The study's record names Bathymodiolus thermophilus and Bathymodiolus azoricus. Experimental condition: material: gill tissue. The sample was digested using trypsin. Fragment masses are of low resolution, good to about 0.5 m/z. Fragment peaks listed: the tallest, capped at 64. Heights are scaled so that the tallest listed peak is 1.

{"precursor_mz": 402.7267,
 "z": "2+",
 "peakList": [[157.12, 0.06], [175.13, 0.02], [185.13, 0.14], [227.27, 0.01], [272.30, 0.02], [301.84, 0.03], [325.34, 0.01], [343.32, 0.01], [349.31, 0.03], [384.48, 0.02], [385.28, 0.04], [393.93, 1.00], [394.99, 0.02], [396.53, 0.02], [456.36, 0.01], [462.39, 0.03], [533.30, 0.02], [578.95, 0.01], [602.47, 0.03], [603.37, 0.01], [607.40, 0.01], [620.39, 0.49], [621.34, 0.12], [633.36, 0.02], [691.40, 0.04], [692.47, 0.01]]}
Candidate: LASAISDK 99%
Elemental formula: C34H61N9O13; Monoisotopic mass: 803.4389 Da; Error: -0.0 ppm; Backbone bonds with an ion: 5 of 7; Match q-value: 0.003; Neutral mass: 803.439 Da; Order not shown by the fragments: S6-K8
Peaks accounted for: 349.31 -> y3 | 462.39 -> y4 | 533.30 -> y5 | 620.39 -> y6 | 691.40 -> y7 | 185.13 -> b2 | 272.30 -> b3 | 602.47 -> y6-H2O | 301.84 -> y6-H2O++ | 157.12 -> a2 | 393.93 -> p-H2O++ | 621.34 -> y6 isotope | 692.47 -> y7 isotope